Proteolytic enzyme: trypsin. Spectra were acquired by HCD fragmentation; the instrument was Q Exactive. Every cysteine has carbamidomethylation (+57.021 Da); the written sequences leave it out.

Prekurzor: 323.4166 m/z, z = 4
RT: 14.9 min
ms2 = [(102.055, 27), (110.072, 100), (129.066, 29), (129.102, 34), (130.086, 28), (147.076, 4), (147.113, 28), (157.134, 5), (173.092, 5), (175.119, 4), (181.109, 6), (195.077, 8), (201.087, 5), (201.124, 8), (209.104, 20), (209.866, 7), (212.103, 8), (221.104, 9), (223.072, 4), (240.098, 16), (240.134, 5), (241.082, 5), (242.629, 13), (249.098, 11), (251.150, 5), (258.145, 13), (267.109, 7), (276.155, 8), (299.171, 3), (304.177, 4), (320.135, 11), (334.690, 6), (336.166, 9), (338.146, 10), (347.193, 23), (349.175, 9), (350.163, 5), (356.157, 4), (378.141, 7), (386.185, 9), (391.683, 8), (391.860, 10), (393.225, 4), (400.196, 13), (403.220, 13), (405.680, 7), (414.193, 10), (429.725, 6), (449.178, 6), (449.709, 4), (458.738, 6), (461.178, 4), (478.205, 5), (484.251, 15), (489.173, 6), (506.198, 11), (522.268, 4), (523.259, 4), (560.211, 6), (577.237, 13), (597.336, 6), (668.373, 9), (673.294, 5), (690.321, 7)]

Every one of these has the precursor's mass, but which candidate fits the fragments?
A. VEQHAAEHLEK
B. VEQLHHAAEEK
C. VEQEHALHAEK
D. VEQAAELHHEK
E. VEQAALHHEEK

C
Looking at matched b and y ions, we get 2 for A, 2 for B, 10 for C, 2 for D and 2 for E.

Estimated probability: 99%
Annotation: 110.07 [imm H] | 129.10 [y1-H2O] | 130.09 [y1-NH3] | 147.11 [y1] | 102.06 [imm E] | 347.19 [y3] | 209.10 [internal HA] | 484.25 [y4] | 242.63 [y4^2+] | 258.15 [y2-H2O] | 403.22 [y7^2+] | 320.14 [internal EHA-H2O] | 249.10 [internal EH-H2O] | 338.15 [internal EHA] | 668.37 [y6] | 201.12 [a2] | 276.16 [y2] | 267.11 [internal EH] | 181.11 [internal HA-CO] | 597.34 [y5] | 334.69 [y6^2+] | 458.74 [y8-H2O^2+] | 251.15 [internal LH] | 201.09 [internal AE] | 173.09 [internal AE-CO] | 393.23 [internal ALHA] | 523.26 [y9-NH3^2+] | 299.17 [y5^2+]